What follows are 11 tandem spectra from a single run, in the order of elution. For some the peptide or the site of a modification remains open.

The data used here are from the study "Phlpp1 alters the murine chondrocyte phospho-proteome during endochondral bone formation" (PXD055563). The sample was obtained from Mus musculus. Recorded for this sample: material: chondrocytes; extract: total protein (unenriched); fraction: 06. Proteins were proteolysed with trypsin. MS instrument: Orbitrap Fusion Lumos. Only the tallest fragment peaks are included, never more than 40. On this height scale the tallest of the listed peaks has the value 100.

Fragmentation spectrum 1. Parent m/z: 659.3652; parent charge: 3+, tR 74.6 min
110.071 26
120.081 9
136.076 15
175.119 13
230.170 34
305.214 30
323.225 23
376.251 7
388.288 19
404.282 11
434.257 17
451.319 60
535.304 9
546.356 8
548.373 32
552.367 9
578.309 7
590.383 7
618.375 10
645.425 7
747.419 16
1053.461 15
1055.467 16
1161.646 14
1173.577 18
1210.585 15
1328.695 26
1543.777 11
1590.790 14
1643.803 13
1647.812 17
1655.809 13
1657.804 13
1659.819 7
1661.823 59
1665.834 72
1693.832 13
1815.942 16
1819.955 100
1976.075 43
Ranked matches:
1. [+304.2071]-ETLPAEQDLTTK[+304.2071] + a sodium ion in place of a proton (+21.982 Da) (site open) (probable)
Explained peaks: 451.319 [y1], 552.367 [y2], 1328.695 [y9], 434.257 [b1], 535.304 [b2], 1210.585 [b8], 1976.075 [parent], 305.214 [intact tag]

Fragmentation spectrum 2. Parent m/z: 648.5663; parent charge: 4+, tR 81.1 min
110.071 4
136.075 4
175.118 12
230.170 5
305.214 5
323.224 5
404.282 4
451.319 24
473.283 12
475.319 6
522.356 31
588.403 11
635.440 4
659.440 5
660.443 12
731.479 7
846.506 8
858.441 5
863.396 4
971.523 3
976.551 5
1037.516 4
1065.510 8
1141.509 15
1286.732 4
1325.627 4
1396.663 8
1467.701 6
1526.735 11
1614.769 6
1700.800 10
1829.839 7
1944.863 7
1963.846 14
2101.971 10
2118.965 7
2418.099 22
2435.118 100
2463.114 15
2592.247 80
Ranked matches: no reliable match

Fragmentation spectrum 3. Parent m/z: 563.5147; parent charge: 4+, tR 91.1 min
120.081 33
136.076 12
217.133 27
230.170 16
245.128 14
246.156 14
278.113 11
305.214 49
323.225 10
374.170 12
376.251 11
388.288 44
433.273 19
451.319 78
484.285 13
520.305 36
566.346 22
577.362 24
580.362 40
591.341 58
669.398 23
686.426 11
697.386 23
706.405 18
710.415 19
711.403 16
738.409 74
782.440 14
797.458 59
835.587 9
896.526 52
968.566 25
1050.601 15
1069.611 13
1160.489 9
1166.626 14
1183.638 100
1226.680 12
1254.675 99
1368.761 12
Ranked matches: no reliable match

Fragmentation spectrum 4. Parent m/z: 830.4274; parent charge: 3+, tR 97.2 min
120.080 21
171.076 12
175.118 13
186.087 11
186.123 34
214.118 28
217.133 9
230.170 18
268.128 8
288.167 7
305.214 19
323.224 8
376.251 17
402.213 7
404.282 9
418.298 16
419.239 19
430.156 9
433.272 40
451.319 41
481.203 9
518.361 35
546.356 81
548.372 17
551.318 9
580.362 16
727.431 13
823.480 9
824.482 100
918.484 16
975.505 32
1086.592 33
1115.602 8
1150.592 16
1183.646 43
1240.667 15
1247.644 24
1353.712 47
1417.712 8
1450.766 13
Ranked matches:
1. [+304.2071]-AGLP[+15.9949]GSDGPP[+15.9949]GPP[+15.9949]GTSLM[+15.9949]LPFR (outside chance)
Explained peaks: 175.118 [y1], 419.239 [y3], 1150.592 [y10], 1247.644 [y11], 1417.712 [y13], 376.251 [b1], 433.272 [b2], 546.356 [b3], 918.484 [b7], 975.505 [b8], 402.213 [y3-NH3], 1086.592 [y10-CH4SO], 1183.646 [y11-CH4SO], 1240.667 [y12-CH4SO], 1353.712 [y13-CH4SO], 1450.766 [y14-CH4SO], 518.361 [a3], 268.128 [internal-GPP[+15.9949]], 430.156 [internal-P[+15.9949]GSDG], 120.080 [imm. F], 305.214 [intact tag]

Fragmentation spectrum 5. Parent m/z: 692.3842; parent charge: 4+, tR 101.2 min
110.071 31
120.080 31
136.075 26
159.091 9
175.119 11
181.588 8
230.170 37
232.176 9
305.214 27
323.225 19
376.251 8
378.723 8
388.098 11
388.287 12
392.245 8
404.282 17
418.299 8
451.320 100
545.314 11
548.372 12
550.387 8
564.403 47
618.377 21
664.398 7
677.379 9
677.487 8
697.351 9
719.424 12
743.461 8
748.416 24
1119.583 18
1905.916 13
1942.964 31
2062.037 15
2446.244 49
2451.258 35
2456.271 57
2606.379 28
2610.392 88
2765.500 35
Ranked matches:
1. [+304.2071]-SIYGEK[+304.2071]FEDENFILK[+304.2071] with a sodium ion in place of a proton (+21.982 Da); the site is not settled (uncertain)
Explained peaks: 451.320 [y1], 564.403 [y2], 677.487 [y3], 545.314 [y6++], 392.245 [b1], 1942.964 [b11], 120.080 [imm. F], 136.075 [imm. Y], 305.214 [intact tag]

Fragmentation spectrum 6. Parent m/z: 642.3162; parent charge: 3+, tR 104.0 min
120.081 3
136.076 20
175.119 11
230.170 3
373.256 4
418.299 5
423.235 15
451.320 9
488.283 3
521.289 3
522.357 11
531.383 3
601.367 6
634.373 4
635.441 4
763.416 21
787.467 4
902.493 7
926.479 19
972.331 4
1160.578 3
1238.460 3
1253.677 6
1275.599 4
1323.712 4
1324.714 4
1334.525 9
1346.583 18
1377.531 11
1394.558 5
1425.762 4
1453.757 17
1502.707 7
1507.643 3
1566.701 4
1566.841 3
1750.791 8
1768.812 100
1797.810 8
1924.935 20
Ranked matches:
1. [+304.2071]-IIPGFMC[+57.0215]QGGDFTR and a sodium ion in place of a proton (+21.982 Da), position not fixed by the fragments (uncertain)
Explained peaks: 175.119 [y1], 423.235 [y3], 1394.558 [y12], 1507.643 [y13], 418.299 [b1], 531.383 [b2], 1502.707 [b11], 1377.531 [y12-NH3], 1924.935 [parent], 120.081 [imm. F]

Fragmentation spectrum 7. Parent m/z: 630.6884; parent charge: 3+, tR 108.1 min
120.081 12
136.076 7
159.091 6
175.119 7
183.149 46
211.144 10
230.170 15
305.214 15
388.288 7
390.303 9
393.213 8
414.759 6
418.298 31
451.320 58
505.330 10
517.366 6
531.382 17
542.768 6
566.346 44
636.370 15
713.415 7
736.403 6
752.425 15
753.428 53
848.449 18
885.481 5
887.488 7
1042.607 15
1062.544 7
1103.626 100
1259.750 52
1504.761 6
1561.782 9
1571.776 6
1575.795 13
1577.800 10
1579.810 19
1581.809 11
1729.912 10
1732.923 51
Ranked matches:
1. [+304.2071]-ISMPDVDLELK[+304.2071] with a sodium ion in place of a proton (+21.982 Da) (unlocalised) (probable)
Explained peaks: 451.320 [y1], 414.759 [y4++], 1042.607 [y6], 418.298 [b1], 505.330 [b2], 636.370 [b3], 848.449 [b5], 1062.544 [b7], 390.303 [a1], 305.214 [intact tag]

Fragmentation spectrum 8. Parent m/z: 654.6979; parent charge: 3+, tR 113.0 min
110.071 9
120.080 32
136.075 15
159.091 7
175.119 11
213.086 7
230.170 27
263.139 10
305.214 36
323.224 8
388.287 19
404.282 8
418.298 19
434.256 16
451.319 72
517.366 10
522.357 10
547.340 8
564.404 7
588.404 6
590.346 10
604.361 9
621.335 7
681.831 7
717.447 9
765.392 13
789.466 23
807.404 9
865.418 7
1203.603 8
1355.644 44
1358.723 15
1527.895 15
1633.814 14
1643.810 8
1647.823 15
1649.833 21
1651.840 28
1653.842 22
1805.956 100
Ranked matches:
1. [+304.2071]-EGIPALDNFLDK[+304.2071], carrying a sodium ion in place of a proton (+21.982 Da) at an undetermined site (outside chance)
Explained peaks: 451.319 [y1], 1358.723 [y9], 434.256 [b1], 604.361 [b3], 120.080 [imm. F], 305.214 [intact tag]

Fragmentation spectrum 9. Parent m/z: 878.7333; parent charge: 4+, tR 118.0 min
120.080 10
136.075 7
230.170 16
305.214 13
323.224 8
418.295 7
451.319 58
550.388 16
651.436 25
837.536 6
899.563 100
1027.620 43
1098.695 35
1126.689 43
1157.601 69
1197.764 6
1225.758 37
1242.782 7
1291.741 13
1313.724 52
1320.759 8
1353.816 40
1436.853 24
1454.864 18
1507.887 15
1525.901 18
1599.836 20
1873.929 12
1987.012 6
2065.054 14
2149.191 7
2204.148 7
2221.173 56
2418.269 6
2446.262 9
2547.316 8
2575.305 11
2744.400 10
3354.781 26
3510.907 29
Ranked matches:
1. [+304.2071]-RPLIDQVVQTALSETQDPEEVSVTVK[+304.2071] + a sodium ion in place of a proton (+21.982 Da) (site open) (probable)
Explained peaks: 451.319 [y1], 550.388 [y2], 651.436 [y3], 837.536 [y5], 1291.741 [y9], 1873.929 [y14], 1987.012 [y15], 899.563 [b5], 1027.620 [b6], 1126.689 [b7], 1225.758 [b8], 1353.816 [b9], 1454.864 [b10], 1525.901 [b11], 2221.173 [b17], 1436.853 [b10-H2O], 1507.887 [b11-H2O], 2204.148 [b17-NH3], 2744.400 [b22-H2O], 1098.695 [a7], 1197.764 [a8], 305.214 [intact tag]

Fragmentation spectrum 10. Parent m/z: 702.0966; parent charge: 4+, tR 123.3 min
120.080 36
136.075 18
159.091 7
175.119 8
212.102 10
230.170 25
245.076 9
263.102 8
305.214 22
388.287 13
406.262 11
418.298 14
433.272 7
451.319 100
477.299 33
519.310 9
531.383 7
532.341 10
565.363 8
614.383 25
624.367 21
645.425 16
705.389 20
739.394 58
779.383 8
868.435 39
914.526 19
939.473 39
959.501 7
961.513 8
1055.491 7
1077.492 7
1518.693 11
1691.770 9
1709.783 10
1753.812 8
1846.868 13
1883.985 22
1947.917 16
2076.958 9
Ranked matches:
1. [+304.2071]-TAFDEAIAELDTLNEESYK[+304.2071] with a calcium ion in place of two protons (+37.947 Da) (unlocalised) (probable)
Explained peaks: 451.319 [y1], 614.383 [y2], 959.501 [y5], 1753.812 [y12], 406.262 [b1], 477.299 [b2], 624.367 [b3], 739.394 [b4], 868.435 [b5], 939.473 [b6], 1518.693 [b11], 1846.868 [b14], 245.076 [internal-DE], 263.102 [internal-FD], 120.080 [imm. F], 136.075 [imm. Y], 305.214 [intact tag]

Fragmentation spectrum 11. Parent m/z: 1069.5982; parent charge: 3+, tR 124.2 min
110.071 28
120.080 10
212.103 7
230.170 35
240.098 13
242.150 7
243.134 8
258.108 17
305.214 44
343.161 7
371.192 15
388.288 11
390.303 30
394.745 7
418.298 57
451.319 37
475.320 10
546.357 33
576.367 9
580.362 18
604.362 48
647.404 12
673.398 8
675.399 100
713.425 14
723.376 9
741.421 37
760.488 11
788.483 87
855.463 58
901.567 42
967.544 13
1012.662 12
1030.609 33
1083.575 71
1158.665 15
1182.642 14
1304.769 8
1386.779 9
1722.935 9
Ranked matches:
1. [+304.2071]-LGEHNIDVLEGGEQFIDAEK[+304.2071]IIR as its M+3 isotope (favoured)
Explained peaks: 418.298 [b1], 475.320 [b2], 604.362 [b3], 741.421 [b4], 855.463 [b5], 1083.575 [b7], 1182.642 [b8], 390.303 [a1], 576.367 [a3], 713.425 [a4], 343.161 [internal-NID], 110.071 [imm. H], 120.080 [imm. F], 305.214 [intact tag]